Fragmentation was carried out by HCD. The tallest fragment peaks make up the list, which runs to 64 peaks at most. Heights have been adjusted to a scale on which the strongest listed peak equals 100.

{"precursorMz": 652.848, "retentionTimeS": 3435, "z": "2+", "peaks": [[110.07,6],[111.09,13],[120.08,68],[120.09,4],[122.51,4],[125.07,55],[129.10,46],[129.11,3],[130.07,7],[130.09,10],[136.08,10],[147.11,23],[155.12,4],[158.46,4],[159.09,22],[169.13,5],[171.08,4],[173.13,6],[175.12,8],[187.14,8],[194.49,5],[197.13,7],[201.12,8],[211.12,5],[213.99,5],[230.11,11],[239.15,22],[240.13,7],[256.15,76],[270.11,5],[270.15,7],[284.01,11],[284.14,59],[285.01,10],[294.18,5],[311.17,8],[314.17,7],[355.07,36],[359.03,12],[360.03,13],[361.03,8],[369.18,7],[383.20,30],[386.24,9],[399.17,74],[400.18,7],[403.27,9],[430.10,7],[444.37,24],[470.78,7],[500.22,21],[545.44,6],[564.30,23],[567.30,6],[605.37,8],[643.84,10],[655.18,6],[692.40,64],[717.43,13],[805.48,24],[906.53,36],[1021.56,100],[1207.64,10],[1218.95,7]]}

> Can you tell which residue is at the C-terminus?
K (lysine).

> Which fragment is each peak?
147.11: y1
403.27: y3
605.37: y5
692.40: y6
805.48: y7
906.53: y8
1021.56: y9
1207.64: y10
284.14: b2
399.17: b3
500.22: b4
129.10: y1-H2O
130.09: y1-NH3
386.24: y3-NH3
294.18: y5-H2O++
256.15: a2
643.84: parent-H2O++
173.13: int. LS-CO
201.12: int. LS
230.11: int. TQ
159.09: immonium W

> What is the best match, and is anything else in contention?
* PWDTLSTTQKK - 99%

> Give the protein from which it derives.
Metalloproteinase inhibitor 2 (TIMP2, P16035), residues 132 to 142.